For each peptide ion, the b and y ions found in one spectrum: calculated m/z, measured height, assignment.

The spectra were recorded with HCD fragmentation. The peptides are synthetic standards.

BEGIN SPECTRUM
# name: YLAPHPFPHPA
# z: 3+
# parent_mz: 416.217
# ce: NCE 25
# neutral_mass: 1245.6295
187.108=0.769(y2+) 277.155=0.293(b2+) 291.655=0.035(b5++) 324.167=0.042(y3+) 333.174=0.242(y6++) 348.192=0.029(b3+) 401.703=1.000(y7++) 421.219=0.196(y4+) 450.230=0.637(y8++) 485.748=0.935(y9++)
530.772=0.038(b9++) 542.290=0.838(y10++) 568.288=0.038(y5+) 582.303=0.032(b5+) 665.341=0.665(y6+) 802.399=0.069(y7+) 899.452=0.056(y8+)
END SPECTRUM

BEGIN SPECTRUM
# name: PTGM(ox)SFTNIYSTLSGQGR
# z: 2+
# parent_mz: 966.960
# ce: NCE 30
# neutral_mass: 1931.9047
175.119=0.059(y1+) 199.108=0.108(b2+) 232.140=0.140(y2+) 256.129=0.146(b3+) 360.199=0.044(y3+) 403.165=0.259(b4+) 417.220=0.225(y4+) 490.197=0.085(b5+) 504.252=0.394(y5+) 617.337=0.180(y6+)
637.265=0.057(b6+) 718.384=0.222(y7+) 738.313=0.053(b7+) 805.416=0.537(y8+) 839.399=0.009(y15++) 852.356=0.093(b8+) 867.909=0.016(y16++) 918.433=0.017(y17++) 965.440=0.115(b9+) 968.480=1.000(y9+)
1081.564=0.266(y10+) 1128.503=0.026(b10+) 1195.607=0.335(y11+) 1215.535=0.012(b11+) 1296.654=0.413(y12+) 1443.723=0.150(y13+) 1530.755=0.195(y14+) 1734.812=0.028(y16+)
END SPECTRUM

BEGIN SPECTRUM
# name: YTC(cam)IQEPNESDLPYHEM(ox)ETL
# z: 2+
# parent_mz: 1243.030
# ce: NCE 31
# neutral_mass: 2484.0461
233.150=0.028(y2+) 265.118=0.172(b2+) 425.149=1.000(b3+) 538.233=0.306(b4+) 632.282=0.172(y10++) 666.292=0.240(b5+) 775.329=0.373(y6+) 795.334=0.295(b6+) 845.867=0.078(y14++) 938.392=0.074(y7+)
1035.445=0.932(y8+) 1148.529=0.287(y9+) 1263.556=0.074(y10+) 1350.588=0.170(y11+) 1450.615=0.044(b12+) 1479.631=0.043(y12+) 1593.674=0.055(y13+) 1690.726=0.863(y14+) 1819.769=0.105(y15+) 1947.828=0.035(y16+)
END SPECTRUM

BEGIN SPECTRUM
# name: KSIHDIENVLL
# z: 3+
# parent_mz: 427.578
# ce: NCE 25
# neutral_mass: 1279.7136
132.102=0.320(y1+) 245.186=0.078(y2+) 329.218=0.003(b3+) 347.698=0.008(b6++) 412.219=0.027(b7++) 466.277=0.010(b4+) 469.241=0.771(b8++) 518.775=1.000(b9++) 575.317=0.092(b10++) 581.304=0.011(b5+)
694.388=0.017(b6+) 823.431=0.020(b7+) 937.474=0.140(b8+) 1036.542=0.081(b9+)
END SPECTRUM

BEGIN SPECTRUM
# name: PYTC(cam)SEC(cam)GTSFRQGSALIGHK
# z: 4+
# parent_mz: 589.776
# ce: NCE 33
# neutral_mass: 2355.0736
147.113=0.291(y1+) 261.123=0.272(b2+) 284.172=0.126(y2+) 341.193=0.451(y3+) 362.171=0.224(b3+) 454.277=0.267(y4+) 522.202=0.242(b4+) 567.361=0.112(y5+) 607.344=0.228(y11++) 609.234=0.156(b5+)
638.398=0.080(y6+) 650.860=0.670(y12++) 701.383=0.429(y13++) 729.894=1.000(y14++) 738.276=0.200(b6+) 809.910=0.620(y15++) 874.431=0.061(y16++) 917.947=0.089(y17++)
END SPECTRUM

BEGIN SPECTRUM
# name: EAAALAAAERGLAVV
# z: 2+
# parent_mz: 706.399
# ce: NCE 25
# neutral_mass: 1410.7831
118.086=0.030(y1+) 201.087=0.095(b2+) 217.155=0.415(y2+) 272.124=0.213(b3+) 288.192=0.127(y3+) 343.161=0.345(b4+) 401.276=0.007(y4+) 456.245=0.331(b5+) 458.297=0.019(y5+) 477.754=0.031(b10++)
506.265=0.184(b11++) 527.282=0.334(b6+) 535.322=0.009(y11++) 562.807=0.461(b12++) 570.840=0.004(y12++) 598.320=1.000(b7+) 598.325=1.000(b13++) 614.398=0.078(y6+) 647.859=0.127(b14++) 669.357=0.143(b8+)
743.441=0.151(y7+) 798.399=0.021(b9+) 814.478=0.309(y8+) 885.515=0.481(y9+) 954.500=0.087(b10+) 956.552=0.623(y10+) 1011.522=0.106(b11+) 1069.636=0.233(y11+) 1124.606=0.268(b12+) 1140.674=0.085(y12+)
1195.643=0.477(b13+) 1211.711=0.030(y13+) 1294.711=0.029(b14+)
END SPECTRUM

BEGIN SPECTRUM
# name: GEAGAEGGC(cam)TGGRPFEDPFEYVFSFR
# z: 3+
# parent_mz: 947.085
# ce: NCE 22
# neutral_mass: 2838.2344
175.119=0.035(y1+) 187.071=0.309(b2+) 258.108=0.279(b3+) 315.130=0.161(b4+) 322.187=0.021(y2+) 386.167=0.371(b5+) 409.219=0.056(y3+) 515.210=0.371(b6+) 556.288=0.133(y4+) 572.231=0.102(b7+)
580.741=0.099(b13++) 596.295=0.227(y9++) 629.253=0.064(b8+) 653.809=0.039(y10++) 655.356=0.074(y5+) 702.802=0.036(b15++) 767.323=0.084(b16++) 789.283=0.051(b9+) 818.420=0.142(y6+) 824.836=0.307(b17++)
840.391=0.179(y13++) 873.363=0.037(b18++) 918.441=0.063(y14++) 975.463=0.216(y16++) 1011.418=0.074(b20++) 1025.987=0.183(y17++) 1092.950=0.040(b21++) 1094.531=0.031(y8+) 1106.002=0.135(y18++) 1134.513=0.254(y19++)
1142.484=0.031(b22++) 1160.475=0.086(b13+) 1163.023=1.000(y20++) 1191.583=0.285(y9+) 1227.545=0.625(y21++) 1263.063=0.152(y22++) 1291.574=0.205(y23++) 1306.610=0.065(y10+) 1327.092=0.111(y24++) 1533.639=0.018(b16+)
1648.666=0.026(b17+) 1679.774=0.022(y13+)
END SPECTRUM

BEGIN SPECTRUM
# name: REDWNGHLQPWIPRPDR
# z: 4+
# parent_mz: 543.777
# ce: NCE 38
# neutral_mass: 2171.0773
175.119=0.898(y1+) 286.151=0.093(b2+) 320.680=0.127(y5++) 377.222=0.080(y6++) 387.199=0.135(y3+) 401.178=0.378(b3+) 448.194=0.254(b7++) 470.262=0.123(y7++) 472.262=0.049(y11+++) 518.788=1.000(y8++)
529.283=0.052(y13+++) 543.300=0.827(y4+) 568.765=0.149(b9++) 582.817=0.259(y9++) 587.257=0.096(b4+) 591.310=0.051(y14+++) 639.359=0.373(y10++) 640.353=0.132(y5+) 701.300=0.132(b5+) 707.889=0.052(y11++)
736.399=0.113(y12++) 758.322=0.543(b6+) 895.381=0.120(b7+) 1036.569=0.051(y8+)
END SPECTRUM

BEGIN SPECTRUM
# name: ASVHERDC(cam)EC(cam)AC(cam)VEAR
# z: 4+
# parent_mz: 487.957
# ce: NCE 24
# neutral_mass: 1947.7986
159.076=0.034(b2+) 175.119=0.076(y1+) 237.637=0.068(y4++) 246.156=0.298(y2+) 317.652=0.097(y5++) 353.171=0.020(y6++) 375.199=0.980(y3+) 395.204=0.018(b4+) 415.498=0.175(b10+++) 439.177=0.066(b11+++)
474.267=0.854(y4+) 478.206=0.036(b8++) 492.520=0.025(b12+++) 524.246=0.041(b5+) 542.727=0.198(b9++) 622.743=0.832(b10++) 634.298=0.398(y5+) 658.261=1.000(b11++) 705.335=0.063(y6+) 738.277=0.644(b12++)
787.811=0.058(b13++)
END SPECTRUM

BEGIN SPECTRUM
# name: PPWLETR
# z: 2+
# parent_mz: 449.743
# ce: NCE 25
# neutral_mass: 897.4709
175.119=0.023(y1+) 195.113=0.033(b2+) 276.167=0.209(y2+) 352.690=0.037(y5++) 381.192=0.020(b3+) 401.216=1.000(y6++) 405.209=0.054(y3+) 494.276=0.022(b4+) 518.293=0.156(y4+) 623.319=0.139(b5+)
704.373=0.235(y5+) 724.366=0.012(b6+) 801.425=0.467(y6+)
END SPECTRUM